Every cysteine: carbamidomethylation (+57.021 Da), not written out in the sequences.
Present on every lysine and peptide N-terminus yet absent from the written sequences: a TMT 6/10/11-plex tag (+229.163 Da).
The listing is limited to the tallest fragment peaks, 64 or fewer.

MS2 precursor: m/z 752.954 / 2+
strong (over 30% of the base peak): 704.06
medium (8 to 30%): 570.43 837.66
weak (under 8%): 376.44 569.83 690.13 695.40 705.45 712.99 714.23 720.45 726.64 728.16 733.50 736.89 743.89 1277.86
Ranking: {"VAVVRT[Phospho]PPK": 0.90}
Modifications: phosphorylation on T6
Formula: C60[13C]8H120N15[15N]2O18P
Bonds covered: 1 of 8
From protein: Microtubule-associated protein tau (Mapt, P10637)
Position in protein: 518-526
Observed mass: 1503.893 Da
Ion assignments: 704.06: p-H3PO4²⁺; 837.66: b6-H3PO4; 570.43: y3; 743.89: p-H2O²⁺

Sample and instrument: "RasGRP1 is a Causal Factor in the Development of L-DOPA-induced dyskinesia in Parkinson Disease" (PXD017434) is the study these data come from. The specimen is from Mus musculus. Experimental condition: material: striatum; treatment: L-DOPA; extract: phosphopeptide enrichment (Fe-NTA). Proteins were proteolysed with trypsin. Acquisition details: instrument Orbitrap Fusion, fragmentation CID. Fragment masses are of low resolution, good to about 0.5 m/z.